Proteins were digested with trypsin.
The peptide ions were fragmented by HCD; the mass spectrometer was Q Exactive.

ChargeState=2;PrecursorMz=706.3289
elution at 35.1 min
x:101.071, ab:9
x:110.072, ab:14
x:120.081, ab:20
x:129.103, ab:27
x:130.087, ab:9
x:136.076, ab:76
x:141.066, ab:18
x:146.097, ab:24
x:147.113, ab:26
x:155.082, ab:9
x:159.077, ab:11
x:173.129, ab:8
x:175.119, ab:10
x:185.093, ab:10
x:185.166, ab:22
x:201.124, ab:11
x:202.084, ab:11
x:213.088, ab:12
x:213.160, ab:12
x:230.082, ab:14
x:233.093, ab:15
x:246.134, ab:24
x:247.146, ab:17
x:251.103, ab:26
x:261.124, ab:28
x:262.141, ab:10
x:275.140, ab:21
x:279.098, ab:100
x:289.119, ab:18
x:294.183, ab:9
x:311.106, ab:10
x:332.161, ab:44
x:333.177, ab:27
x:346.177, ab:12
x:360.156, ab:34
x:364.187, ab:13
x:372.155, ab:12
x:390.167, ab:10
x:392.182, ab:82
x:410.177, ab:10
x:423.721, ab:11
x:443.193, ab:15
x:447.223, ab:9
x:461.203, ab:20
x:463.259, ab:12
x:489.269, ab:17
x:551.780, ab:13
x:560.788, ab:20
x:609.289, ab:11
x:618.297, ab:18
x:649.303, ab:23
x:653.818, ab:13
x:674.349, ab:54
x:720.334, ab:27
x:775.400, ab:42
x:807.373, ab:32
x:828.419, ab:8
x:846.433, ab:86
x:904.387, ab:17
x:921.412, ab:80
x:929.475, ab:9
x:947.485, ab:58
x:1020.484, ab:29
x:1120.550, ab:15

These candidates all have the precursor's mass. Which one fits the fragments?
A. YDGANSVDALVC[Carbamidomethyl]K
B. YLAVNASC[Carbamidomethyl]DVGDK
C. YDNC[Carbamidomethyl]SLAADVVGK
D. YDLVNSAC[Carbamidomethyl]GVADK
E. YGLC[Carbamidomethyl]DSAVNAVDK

Select D (YDLVNSAC[Carbamidomethyl]GVADK). Compare the matched b and y ions: 2 for A, 2 for B, 2 for C, 11 for D and 2 for E.

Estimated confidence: near certain, 99%
Marked peaks: b2 (279.10), b3 (392.18), y9 (921.41), imm Y (136.08), y8 (807.37), y10 (1020.48), y1-H2O (129.10), y3 (333.18), y7 (720.33), a2 (251.10), y1 (147.11), y6 (649.30), internal LV-CO (185.17), internal SA-H2O (141.07), y5 (489.27), y9-NH3 (904.39), a3 (364.19), internal LV (213.16), internal NS (202.08), internal SA (159.08), y2 (262.14), y1-NH3 (130.09)